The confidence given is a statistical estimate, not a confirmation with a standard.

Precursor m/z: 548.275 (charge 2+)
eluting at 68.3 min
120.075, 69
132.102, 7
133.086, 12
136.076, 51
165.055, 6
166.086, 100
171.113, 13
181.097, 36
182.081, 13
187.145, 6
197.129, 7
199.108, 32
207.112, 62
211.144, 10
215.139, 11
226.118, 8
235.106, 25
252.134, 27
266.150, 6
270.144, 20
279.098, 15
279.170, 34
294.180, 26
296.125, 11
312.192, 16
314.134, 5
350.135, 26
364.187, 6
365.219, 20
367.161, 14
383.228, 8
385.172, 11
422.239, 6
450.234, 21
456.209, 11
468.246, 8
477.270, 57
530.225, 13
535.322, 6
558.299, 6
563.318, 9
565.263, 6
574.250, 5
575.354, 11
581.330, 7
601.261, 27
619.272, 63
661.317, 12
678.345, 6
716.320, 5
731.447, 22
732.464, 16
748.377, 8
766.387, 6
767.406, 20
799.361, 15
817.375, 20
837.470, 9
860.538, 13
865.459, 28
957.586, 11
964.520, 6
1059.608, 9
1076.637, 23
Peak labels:
166.086: y1 +F
279.170: y2 +L
477.270: y4 +PT
235.106: b2 +AY
350.135: b3 +D
619.272: b6 +PTA
716.320: b7 +P
817.375: b8 +T
530.225: b5-H2O
601.261: b6-H2O
799.361: b8-H2O
207.112: a2
171.113: internal PT-CO
181.097: internal PT-H2O
187.145: internal TL-CO
197.129: internal TL-H2O
199.108: internal PT
215.139: internal TL
252.134: internal PTA-H2O
270.144: internal PTA
279.098: internal YD
294.180: internal PTL-H2O
296.125: internal DPT-H2O
312.192: internal PTL
314.134: internal DPT
383.228: internal APTL
385.172: internal DPTA
468.246: internal PTAPT
581.330: internal PTAPTL
136.076: imm Y
Suggested sequence: AYDPTAPTLF
P(correct): 99%
Molecular formula: C52H74N10O16
Calculated mass: 1094.5284 Da
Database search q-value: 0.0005
Source protein: Transcription factor RelB (RELB, Q01201)
Protein's organism: Homo sapiens

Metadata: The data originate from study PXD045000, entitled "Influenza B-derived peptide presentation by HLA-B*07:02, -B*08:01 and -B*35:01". The sample is from Homo sapiens. These peptides were analyzed without prior protease digestion. Spectra were acquired on Q Exactive.